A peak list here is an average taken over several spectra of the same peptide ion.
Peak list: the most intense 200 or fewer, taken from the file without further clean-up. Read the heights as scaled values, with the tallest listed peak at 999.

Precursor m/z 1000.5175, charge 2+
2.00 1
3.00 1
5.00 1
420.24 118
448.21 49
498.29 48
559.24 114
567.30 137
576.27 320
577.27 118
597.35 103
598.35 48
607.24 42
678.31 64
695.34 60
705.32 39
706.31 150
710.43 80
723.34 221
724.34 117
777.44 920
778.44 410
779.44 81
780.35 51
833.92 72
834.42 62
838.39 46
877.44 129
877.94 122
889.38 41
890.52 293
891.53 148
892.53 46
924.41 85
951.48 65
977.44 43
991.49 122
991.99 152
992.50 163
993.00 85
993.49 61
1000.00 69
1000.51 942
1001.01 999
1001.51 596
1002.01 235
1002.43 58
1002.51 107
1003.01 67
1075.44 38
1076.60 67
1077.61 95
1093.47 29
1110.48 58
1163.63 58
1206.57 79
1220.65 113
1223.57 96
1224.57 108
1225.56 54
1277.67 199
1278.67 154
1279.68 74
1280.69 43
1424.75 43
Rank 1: VFSNQFGGSWLPLFSSVK - 0.99
Modified residues: none | Calculated monoisotopic mass: 1999.0203 Da
Fragment assignments: 1001.01 = parent²⁺ M+1, 1000.51 = parent²⁺, 777.44 = y7, 1001.51 = parent²⁺ M+2, 778.44 = y7 M+1, 576.27 = b5, 890.52 = y8, 1002.01 = parent²⁺ M+3, 723.34 = b6, 1277.67 = y12, 992.50 = parent-H2O²⁺ M+2, 1278.67 = y12 M+1, 991.99 = parent-H2O²⁺ M+1, 706.31 = b6-NH3, 891.53 = y8 M+1, 567.30 = y5, 877.44 = y16²⁺, 877.94 = y16²⁺ M+1, 991.49 = parent-H2O²⁺, 420.24 = y4, 577.27 = b5 M+1, 724.34 = b6 M+1, 559.24 = b5-NH3, 1220.65 = y11, 1224.57 = b11 M+1, 1223.57 = b11, 924.41 = b9, 993.00 = parent-H2O²⁺ M+3, 779.44 = y7 M+2, 1279.68 = y12 M+2, 833.92 = y15²⁺, 1076.60 = y9, 834.42 = y15²⁺ M+1, 695.34 = a6, 1163.63 = y10, 1110.48 = b10, 1225.56 = b11 M+2, 780.35 = b7, 448.21 = b4, 892.53 = y8 M+2, 1280.69 = y12 M+3, 1424.75 = y13, 705.32 = b6-H2O, 1093.47 = b10-NH3

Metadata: Source organism: Zea mays. Ions fragmented via CID.